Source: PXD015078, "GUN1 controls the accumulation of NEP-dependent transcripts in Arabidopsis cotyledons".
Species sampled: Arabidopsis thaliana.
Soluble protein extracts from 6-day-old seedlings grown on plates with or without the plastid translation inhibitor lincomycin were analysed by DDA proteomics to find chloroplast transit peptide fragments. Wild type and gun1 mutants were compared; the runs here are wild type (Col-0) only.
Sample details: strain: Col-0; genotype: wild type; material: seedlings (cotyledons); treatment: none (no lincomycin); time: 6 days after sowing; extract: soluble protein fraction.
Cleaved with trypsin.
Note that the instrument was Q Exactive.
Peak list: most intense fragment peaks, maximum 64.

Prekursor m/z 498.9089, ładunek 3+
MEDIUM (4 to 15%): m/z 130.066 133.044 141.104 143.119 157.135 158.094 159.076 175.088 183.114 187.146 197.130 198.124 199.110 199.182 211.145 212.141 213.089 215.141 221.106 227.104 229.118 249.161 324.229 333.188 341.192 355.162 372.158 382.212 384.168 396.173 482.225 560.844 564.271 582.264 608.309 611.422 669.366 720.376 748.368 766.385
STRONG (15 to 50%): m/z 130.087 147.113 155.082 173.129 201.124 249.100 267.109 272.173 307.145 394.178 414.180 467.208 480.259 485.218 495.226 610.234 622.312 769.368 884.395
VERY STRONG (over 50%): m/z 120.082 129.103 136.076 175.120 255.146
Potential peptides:
#1 EHFAPFGTITSC(+57.02)K, confident
Modified residues: carbamidomethylation on C12
Calculated monoisotopic mass: 1493.6973 Da
Intensity explained: 36%
Fragment assignments:
y1 147.113
y2 307.145
y3 394.178
y4 495.226
y5 608.309
y7 766.385
b2 267.109
b3 414.180
b4 485.218
b5 582.264
y1-H2O 129.103
y1-NH3 130.087
y7-H2O 748.368
b2-H2O 249.100
b3-H2O 396.173
b4-H2O 467.208
imm(F) 120.082
imm(C(cam)) 133.044